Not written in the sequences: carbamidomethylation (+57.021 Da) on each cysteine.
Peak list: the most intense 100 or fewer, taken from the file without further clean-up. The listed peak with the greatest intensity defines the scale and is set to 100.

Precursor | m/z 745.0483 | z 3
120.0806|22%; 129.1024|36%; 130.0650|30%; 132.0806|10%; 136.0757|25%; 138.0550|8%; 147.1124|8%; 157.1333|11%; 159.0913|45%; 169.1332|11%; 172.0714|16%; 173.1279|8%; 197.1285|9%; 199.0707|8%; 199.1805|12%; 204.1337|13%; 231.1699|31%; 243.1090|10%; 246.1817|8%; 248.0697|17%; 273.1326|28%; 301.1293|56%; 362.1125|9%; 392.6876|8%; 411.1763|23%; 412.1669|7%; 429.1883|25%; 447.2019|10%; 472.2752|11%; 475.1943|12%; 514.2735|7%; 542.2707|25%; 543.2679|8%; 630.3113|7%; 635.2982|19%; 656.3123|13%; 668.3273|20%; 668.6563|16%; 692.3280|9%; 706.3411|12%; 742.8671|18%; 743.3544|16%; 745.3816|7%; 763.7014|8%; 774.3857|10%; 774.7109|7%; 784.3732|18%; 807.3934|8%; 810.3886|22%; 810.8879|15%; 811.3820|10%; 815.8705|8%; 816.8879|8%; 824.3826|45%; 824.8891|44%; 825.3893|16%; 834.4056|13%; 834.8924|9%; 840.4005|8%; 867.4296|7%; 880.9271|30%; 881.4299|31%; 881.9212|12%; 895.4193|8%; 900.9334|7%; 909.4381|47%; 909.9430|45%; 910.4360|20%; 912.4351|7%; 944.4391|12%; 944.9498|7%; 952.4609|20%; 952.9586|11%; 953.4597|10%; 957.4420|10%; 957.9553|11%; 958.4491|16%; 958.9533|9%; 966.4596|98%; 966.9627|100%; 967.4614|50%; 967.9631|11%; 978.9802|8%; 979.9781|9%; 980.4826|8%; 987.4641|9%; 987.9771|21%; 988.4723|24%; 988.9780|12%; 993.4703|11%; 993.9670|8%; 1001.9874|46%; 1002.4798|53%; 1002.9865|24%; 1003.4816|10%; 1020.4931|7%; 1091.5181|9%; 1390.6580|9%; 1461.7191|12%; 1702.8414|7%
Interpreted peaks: 136.0757 immonium Y, 159.0913 immonium W, 172.0714 int(GN), 231.1699 y2, 243.1090 int(NQ), 273.1326 a2, 301.1293 b2, 392.6876 b6²⁺, 411.1763 b3-H2O, 412.1669 b3-NH3, 429.1883 b3, 514.2735 a4, 542.2707 b4, 656.3123 b5, 692.3280 b10²⁺, 784.3732 b6, 815.8705 b12-NH3²⁺, 824.3826 b12²⁺, 824.8891 b12²⁺ 13C, 825.3893 b12²⁺ 13C2, 880.9271 b13²⁺, 881.4299 b13²⁺ 13C, 900.9334 b14-NH3²⁺, 909.4381 b14²⁺, 909.9430 b14²⁺ 13C, 912.4351 b7, 957.4420 b15-H2O²⁺, 957.9553 b15-NH3²⁺, 958.4491 b15-NH3²⁺ 13C, 958.9533 b15-NH3²⁺ 13C2, 966.4596 b15²⁺, 966.9627 b15²⁺ 13C, 967.4614 b15²⁺ 13C2, 967.9631 b15²⁺ 13C3, 993.4703 b16-NH3²⁺, 993.9670 b16-NH3²⁺ 13C, 1001.9874 b16²⁺
Best candidate: HYQINQQWERTYLGNALV 0.90
Mods: none
Formula: C101H149N29O29
Error: +6.9 ppm
Bonds covered: 12 of 17
From protein: Fibronectin (FN1, P02751)
Protein positions: 58-75
Organism: Homo sapiens
Specificity: one end was not made by the enzyme

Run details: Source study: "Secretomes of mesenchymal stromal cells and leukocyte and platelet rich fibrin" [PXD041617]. Sampled organism(s): Homo sapiens. The sample: material: L-PRF conditioned medium; extract: conditioned medium, 3 kDa ultrafiltration. Digestion of the proteins employed trypsin. How were the spectra acquired? On LTQ Orbitrap Elite, using HCD.